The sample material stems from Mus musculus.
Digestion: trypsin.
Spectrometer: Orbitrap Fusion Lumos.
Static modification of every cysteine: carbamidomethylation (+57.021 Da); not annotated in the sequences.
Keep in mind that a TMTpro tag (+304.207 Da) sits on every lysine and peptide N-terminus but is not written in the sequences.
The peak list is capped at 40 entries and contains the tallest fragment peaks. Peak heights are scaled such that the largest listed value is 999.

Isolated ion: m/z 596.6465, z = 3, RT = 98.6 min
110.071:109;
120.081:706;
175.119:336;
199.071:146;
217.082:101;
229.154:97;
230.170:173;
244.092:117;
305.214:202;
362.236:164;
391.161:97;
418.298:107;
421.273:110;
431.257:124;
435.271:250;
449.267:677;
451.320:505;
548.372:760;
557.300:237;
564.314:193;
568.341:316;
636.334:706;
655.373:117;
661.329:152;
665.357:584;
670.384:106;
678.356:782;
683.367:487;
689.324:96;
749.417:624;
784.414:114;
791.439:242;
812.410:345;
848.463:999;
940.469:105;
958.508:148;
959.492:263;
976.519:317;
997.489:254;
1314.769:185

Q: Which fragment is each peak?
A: 175.119 -> y1 +R | 435.271 -> y3 +FL | 564.314 -> y4 +E | 678.356 -> y5 +N | 791.439 -> y6 +I | 848.463 -> y7 +G | 976.519 -> y8 +Q | 362.236 -> b1 +G | 449.267 -> b2 +S | 683.367 -> b4 +FS | 812.410 -> b5 +E | 940.469 -> b6 +Q | 997.489 -> b7 +G | 661.329 -> y5-NH3 | 958.508 -> y8-H2O | 959.492 -> y8-NH3 | 431.257 -> b2-H2O | 665.357 -> b4-H2O | 421.273 -> a2 | 568.341 -> a3 | 655.373 -> a4 | 784.414 -> a5 | 199.071 -> int SE-H2O | 217.082 -> int SE | 244.092 -> int NE | 391.161 -> int NEF | 120.081 -> Imm-F | 305.214 -> cleaved tag

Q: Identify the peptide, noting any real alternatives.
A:
1. GSFSEQGINEFLR	almost certain

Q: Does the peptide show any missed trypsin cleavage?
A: No missed cleavages.

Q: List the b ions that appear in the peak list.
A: b1, b2, b4, b5, b6 and b7.

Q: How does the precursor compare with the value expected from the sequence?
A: We calculate m/z 596.6464, so the error is +0.1 ppm.

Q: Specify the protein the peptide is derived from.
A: Protein disulfide-isomerase A6 (Pdia6, Q922R8), residues 374 to 386.